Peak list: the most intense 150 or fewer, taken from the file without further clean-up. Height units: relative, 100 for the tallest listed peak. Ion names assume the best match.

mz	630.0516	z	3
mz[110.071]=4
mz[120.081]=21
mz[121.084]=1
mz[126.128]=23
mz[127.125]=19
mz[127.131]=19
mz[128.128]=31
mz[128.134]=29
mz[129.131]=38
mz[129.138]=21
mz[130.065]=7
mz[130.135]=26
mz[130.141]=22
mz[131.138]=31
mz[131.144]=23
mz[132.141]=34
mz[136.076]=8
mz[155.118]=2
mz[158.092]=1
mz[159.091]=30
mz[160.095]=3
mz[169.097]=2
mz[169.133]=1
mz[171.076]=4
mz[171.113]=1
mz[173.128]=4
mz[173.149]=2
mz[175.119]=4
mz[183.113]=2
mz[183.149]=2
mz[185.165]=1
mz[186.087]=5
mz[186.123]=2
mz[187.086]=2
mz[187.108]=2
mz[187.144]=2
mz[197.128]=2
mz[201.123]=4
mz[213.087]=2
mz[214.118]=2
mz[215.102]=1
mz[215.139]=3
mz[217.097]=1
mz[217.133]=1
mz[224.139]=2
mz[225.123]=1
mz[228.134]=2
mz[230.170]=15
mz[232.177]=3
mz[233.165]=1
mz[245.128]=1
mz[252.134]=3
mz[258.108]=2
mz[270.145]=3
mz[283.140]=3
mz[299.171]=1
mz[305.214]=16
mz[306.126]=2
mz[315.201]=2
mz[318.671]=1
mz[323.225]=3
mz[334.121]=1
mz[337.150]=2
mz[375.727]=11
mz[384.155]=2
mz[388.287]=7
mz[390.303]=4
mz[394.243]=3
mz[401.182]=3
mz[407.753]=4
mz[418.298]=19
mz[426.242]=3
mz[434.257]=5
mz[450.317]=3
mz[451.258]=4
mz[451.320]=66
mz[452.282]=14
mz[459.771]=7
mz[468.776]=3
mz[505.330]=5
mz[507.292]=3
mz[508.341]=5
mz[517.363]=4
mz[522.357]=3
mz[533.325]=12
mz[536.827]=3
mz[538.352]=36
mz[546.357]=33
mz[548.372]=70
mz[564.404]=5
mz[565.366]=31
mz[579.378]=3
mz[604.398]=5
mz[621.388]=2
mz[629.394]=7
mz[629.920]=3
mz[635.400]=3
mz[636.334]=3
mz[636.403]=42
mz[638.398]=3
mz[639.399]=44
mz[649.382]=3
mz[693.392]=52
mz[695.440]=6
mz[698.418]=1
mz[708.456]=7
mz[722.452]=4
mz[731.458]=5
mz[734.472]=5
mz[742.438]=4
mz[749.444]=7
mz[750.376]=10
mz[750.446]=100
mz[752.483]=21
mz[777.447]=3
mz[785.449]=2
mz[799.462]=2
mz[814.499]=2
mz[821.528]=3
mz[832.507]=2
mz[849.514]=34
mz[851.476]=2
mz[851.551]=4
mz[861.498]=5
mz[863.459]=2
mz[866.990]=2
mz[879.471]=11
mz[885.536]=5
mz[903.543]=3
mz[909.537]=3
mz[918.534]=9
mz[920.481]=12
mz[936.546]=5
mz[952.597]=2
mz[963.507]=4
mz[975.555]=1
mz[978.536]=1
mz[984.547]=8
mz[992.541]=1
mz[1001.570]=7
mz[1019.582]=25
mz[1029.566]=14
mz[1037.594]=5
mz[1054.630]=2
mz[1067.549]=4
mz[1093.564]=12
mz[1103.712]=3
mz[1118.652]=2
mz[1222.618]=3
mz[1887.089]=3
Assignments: 120.081 = immonium F | 121.084 = immonium F isotope | 126.128 = reporter ion | 127.125 = reporter ion | 127.131 = reporter ion | 128.128 = reporter ion | 128.134 = reporter ion | 129.131 = reporter ion | 129.138 = reporter ion | 130.135 = reporter ion | 130.141 = reporter ion | 131.138 = reporter ion | 131.144 = reporter ion | 132.141 = reporter ion | 158.092 = internal AN-CO | 169.097 = internal VS-H2O | 173.128 = internal TV-CO | 183.113 = internal TV-H2O | 186.087 = internal AN | 186.123 = internal NV-CO | 187.108 = internal VS | 187.144 = internal LT-CO | 197.128 = internal LT-H2O | 201.123 = internal TV | 214.118 = internal NV | 215.139 = internal LT | 299.171 = internal LAN | 305.214 = tag ion | 451.320 = y1 | 452.282 = b1 | 538.352 = y2 | 565.366 = b2 | 621.388 = y3-H2O | 636.403 = b3 | 639.399 = y3 | 722.452 = a4 | 734.472 = y4-H2O | 750.446 = b4 | 752.483 = y4 | 849.514 = b5 | 851.551 = y5 | 918.534 = b6-H2O | 936.546 = b6 | 952.597 = y6 | 1019.582 = b7-H2O | 1037.594 = b7 | 1118.652 = b8-H2O
Best match: [TMTpro]-FLANVSTVLTSK[TMTpro]
Conf.: confident
Alternatives: nothing close
Mods: a TMTpro tag on the N-terminus and a TMTpro tag on K12 | Molecular formula: C74[13C]14H148N16[15N]4O24 | Mass error: +0.2 ppm | Bond coverage: 11 of 11 | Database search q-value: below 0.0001 | Protein's organism: Bos taurus

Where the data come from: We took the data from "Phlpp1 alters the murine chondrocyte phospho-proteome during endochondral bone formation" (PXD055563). Taxon: Mus musculus. Sample conditions: material: chondrocytes; extract: total protein (unenriched); fraction: 06. The peptides result from digestion with trypsin. MS instrument: Orbitrap Fusion Lumos.